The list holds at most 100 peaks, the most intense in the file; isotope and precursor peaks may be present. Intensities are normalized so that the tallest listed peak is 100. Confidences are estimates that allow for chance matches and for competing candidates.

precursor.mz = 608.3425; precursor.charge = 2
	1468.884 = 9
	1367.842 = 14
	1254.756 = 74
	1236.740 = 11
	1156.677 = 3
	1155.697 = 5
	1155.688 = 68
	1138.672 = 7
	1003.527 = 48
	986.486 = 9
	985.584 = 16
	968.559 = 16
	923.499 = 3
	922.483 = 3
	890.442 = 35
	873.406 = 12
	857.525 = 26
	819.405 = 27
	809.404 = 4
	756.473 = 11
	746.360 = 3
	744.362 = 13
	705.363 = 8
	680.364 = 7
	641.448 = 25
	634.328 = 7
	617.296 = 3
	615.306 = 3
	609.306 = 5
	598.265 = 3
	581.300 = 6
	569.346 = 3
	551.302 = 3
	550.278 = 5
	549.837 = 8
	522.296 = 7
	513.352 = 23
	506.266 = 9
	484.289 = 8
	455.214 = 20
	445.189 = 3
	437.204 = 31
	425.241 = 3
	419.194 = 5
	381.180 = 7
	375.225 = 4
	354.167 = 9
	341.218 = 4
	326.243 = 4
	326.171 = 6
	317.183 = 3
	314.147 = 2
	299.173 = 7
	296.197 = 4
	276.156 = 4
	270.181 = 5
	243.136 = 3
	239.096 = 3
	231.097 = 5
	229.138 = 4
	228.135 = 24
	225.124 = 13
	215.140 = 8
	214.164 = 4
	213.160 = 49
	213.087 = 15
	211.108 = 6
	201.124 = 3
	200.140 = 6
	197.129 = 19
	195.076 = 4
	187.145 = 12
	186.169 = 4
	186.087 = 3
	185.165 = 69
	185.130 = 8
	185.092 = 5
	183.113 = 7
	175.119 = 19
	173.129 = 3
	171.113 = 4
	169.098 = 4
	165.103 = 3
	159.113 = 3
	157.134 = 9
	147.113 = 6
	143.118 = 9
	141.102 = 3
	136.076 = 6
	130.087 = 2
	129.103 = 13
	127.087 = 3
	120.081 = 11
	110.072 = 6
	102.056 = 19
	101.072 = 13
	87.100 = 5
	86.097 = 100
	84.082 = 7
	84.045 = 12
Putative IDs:
  LVLANAQMVEK - confident
PTMs: none; Calculated monoisotopic mass: 1214.6693 Da; Error: +0.9 ppm; Explained intensity: 39%; Order not shown by the fragments: L1-V2
Interpreted peaks: 84.045 (immonium E-H2O); 84.082 (immonium K-NH3); 86.097 (immonium L/I); 87.100 (immonium L/I 13C); 101.072 (immonium Q); 102.056 (immonium E); 129.103 (y1-H2O); 130.087 (y1-NH3); 147.113 (y1); 185.165 (a2); 186.169 (a2 13C); 213.160 (b2); 214.164 (b2 13C); 276.156 (y2); 299.173 (int. LAN); 314.147 (int. NAQ); 326.243 (b3); 375.225 (y3); 445.189 (int. NAQM); 506.266 (y4); 617.296 (y5-NH3); 634.328 (y5); 705.363 (y6); 819.405 (y7); 890.442 (y8); 923.499 (b9-NH3); 1003.527 (y9)

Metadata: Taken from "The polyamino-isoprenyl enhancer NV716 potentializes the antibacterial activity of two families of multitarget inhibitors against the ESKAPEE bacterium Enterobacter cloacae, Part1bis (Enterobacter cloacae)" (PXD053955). Sample species: Enterobacter cloacae. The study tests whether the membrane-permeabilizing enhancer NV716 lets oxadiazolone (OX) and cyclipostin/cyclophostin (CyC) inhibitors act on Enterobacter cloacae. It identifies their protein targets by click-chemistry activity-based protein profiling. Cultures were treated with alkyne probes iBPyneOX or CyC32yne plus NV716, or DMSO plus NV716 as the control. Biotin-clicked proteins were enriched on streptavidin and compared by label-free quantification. Experimental condition: strain: ATCC 23355; material: cell lysate; extract: streptavidin enrichment of click-labelled proteins. The peptides result from digestion with trypsin. The spectra were recorded on Q Exactive Plus. Fragment m/z values are singly charged equivalents where a charge could be assigned, and as recorded otherwise.